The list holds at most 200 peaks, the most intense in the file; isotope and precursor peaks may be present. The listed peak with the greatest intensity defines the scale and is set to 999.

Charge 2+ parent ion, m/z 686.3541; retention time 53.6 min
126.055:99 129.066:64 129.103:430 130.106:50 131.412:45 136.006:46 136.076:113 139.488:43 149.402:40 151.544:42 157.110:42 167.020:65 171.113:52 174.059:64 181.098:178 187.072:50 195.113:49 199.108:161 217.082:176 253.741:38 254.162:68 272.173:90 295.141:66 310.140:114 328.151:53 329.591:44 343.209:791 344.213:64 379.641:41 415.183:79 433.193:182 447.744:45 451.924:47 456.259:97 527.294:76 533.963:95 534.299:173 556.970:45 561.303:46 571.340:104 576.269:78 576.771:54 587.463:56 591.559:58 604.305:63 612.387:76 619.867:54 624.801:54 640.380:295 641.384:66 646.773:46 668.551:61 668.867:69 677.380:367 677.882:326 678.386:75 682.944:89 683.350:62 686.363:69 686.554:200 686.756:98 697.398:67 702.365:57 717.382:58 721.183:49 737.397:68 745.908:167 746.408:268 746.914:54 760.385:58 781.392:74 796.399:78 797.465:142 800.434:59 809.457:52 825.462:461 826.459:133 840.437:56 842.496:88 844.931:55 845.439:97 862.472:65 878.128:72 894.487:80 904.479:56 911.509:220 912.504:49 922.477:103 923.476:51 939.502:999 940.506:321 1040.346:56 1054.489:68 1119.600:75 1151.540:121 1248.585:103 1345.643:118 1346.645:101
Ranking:
  DALRALGQNPTES | probable
Calculated monoisotopic mass: 1370.6790 Da
Error: +10.7 ppm
Intensity explained: 34%
Peak identities: 433.193 [y4], 187.072 [b2], 456.259 [b4], 527.294 [b5], 640.380 [b6], 697.398 [b7], 825.462 [b8], 939.502 [b9], 217.082 [y2-H2O], 415.183 [y4-H2O], 922.477 [b9-NH3], 1119.600 [b11-H2O], 612.387 [a6], 797.465 [a8], 911.509 [a9], 310.140 [PTE-H2O internal], 328.151 [PTE internal], 641.384 [b6 iso1], 826.459 [b8 iso1], 912.504 [a9 iso1], 923.476 [b9-NH3 iso1], 940.506 [b9 iso1]

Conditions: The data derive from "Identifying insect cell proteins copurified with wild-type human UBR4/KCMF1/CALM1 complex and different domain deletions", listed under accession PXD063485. In terms of species, the sample is from Trichoplusia ni. Recorded for this sample: strain: High Five cells; material: purified recombinant human UBR4/KCMF1/CALM1 complex with copurified insect proteins; extract: HisTrap affinity and size-exclusion purification. Protease used: Asp-N. MS instrument: Orbitrap Exploris 480 | fragmentation: HCD.